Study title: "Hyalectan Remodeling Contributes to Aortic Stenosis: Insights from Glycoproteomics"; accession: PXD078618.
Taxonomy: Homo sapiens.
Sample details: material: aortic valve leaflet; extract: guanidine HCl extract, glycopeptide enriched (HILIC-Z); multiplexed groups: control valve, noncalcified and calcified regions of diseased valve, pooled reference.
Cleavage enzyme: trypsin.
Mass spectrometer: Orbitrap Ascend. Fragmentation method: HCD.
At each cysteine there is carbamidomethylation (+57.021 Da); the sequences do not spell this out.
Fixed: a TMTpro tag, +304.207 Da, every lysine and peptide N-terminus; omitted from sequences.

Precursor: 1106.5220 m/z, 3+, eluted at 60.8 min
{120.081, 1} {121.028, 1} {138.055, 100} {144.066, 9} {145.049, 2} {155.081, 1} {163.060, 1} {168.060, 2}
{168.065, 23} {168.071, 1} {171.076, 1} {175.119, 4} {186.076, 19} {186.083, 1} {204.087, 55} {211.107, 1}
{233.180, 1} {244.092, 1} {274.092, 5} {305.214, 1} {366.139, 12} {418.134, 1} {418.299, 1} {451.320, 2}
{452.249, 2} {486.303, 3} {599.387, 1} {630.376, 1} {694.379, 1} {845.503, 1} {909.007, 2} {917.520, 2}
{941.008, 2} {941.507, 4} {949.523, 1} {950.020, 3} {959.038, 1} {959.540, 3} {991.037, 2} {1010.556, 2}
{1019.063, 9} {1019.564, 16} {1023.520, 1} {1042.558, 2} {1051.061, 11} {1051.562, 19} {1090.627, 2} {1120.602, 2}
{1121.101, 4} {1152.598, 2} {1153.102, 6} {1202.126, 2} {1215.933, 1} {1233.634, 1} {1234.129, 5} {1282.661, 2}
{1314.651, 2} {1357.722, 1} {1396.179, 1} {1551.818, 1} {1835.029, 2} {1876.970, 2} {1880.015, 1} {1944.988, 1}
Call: M[Oxidation]IEN[Glycan:HexNAc3Hex5]GSLSFLPTLR - 90%
Modifications: oxidation on M1 and an N-glycan of composition HexNAc3Hex5 on N4
Molecular formula: C132[13C]7H230N22[15N]2O65S
Precursor mass error: +3.5 ppm
Intensity explained: 72%
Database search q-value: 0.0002
From protein: Biglycan (BGN, P21810)
Protein positions: 267-280
Species: Homo sapiens
Identified fragments: {"HexNAc fragment": 138.055, "HexNAc": 204.087, "HexNAc-2H2O": 168.065, "Y1²⁺ M+1": 1051.562, "HexNAc-H2O": 186.076, "HexHexNAc": 366.139, "Y1²⁺": 1051.061, "HexNAc fragment": 144.066, "y1": 175.119, "y4": 486.303, "b8": 1152.598, "b1": 452.249, "y10": 1090.627, "Y4²⁺": 1314.651, "tag ion": 305.214, "y5": 599.387, "immonium F": 120.081, "Y3²⁺": 1233.634, "b3-CH4SO": 630.376, "b3": 694.379, "Y0²⁺": 949.523, "int. EN": 244.092}